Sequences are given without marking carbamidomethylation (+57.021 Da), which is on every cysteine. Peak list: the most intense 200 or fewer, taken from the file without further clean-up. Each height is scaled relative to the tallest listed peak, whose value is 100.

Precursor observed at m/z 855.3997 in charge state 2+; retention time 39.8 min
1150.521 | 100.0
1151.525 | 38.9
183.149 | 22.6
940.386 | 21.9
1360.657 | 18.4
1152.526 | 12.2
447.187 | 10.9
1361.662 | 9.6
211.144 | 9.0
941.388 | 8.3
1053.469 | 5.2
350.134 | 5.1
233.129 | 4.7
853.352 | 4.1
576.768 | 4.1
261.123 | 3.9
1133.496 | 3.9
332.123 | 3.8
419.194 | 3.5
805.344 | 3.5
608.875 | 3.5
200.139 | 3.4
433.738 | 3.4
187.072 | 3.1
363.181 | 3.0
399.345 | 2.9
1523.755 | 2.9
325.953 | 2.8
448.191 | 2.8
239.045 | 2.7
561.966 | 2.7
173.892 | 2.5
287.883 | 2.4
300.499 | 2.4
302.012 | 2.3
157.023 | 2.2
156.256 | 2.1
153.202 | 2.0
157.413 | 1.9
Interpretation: GEYPIPISMTEEMGR
Confidence in the match: 99%
Close rivals: none
Chemical formula: C73H116N18O25S2
Calculated monoisotopic mass: 1708.7800 Da
Mass error: +2.8 ppm
Explained intensity: 86%
Backbone bonds with an ion: 8 of 14
Organism: Flavobacterium johnsoniae
Measured neutral mass: 1708.785 Da
Ion assignments:
mz,ion
363.18,y_3
853.35,y_7
940.39,y_8
1053.47,y_9
1150.52,y_10
1360.66,y_12
187.07,b_2
350.13,b_3
447.19,b_4
1133.50,y_10-NH3
332.12,b_3-H2O
419.19,a_4
183.15,PI-CO internal
211.14,PI internal
233.13,YP-CO internal
261.12,YP internal
448.19,b_4 iso1
941.39,y_8 iso1
1151.53,y_10 iso1
1152.53,y_10 iso2
1361.66,y_12 iso1

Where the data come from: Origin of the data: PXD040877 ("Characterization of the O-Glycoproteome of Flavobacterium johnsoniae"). Organism of origin: Flavobacterium johnsoniae UW101. Sample details: strain: UW101; extract: SDS-PAGE gel bands, trypsin digest. Enzyme used for proteolysis: trypsin. The mass spectrometer used for acquisition was Orbitrap Fusion Lumos.